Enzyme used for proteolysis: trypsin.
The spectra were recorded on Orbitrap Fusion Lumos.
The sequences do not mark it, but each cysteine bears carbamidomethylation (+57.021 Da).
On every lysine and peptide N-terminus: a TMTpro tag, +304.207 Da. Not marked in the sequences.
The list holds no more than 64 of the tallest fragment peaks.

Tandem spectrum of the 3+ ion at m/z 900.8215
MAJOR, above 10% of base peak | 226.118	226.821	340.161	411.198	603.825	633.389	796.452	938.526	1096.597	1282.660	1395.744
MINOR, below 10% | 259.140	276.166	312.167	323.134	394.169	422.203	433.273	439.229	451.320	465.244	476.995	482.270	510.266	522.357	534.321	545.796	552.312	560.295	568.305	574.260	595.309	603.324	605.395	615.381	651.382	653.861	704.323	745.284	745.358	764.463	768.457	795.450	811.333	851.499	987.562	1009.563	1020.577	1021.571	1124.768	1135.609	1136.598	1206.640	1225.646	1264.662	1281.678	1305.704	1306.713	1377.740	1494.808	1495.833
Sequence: QTVYPQNAVIGQ[+0.9840]SASSIVLYTR (very strong, 99%)
PTMs: deamidation on Q12
Calculated monoisotopic mass: 2699.4455 Da
Precursor mass error: -1.0 ppm
Share of listed intensity explained: 67%
Bond coverage: 19 of 21
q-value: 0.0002
Source protein: Uncharacterized protein (Bd3701, Q6MH57)
Position in protein: 273-294
Order taken from the database: P5-Q6, T21-R22
Peak identities: 796.452 = b4; 633.389 = b3; 1282.660 = y12; 340.161 = int PQN; 1395.744 = y13; 938.526 = y8; 411.198 = int PQNA; 1096.597 = y10; 226.118 = int PQ; 1009.563 = y9; 1225.646 = y11; 534.321 = b2; 433.273 = b1; 439.229 = y3; 851.499 = y7; 552.312 = y4; 276.166 = y2; 651.382 = y5; 1494.808 = y14; 1021.571 = b6; 615.381 = b3-H2O; 1206.640 = b8; 605.395 = a3; 768.457 = a4; 1305.704 = b9; 510.266 = int PQNAV; 764.463 = y6; 1377.740 = y13-H2O; 1264.662 = y12-H2O; 1135.609 = b7; 259.140 = y2-NH3; 422.203 = y3-NH3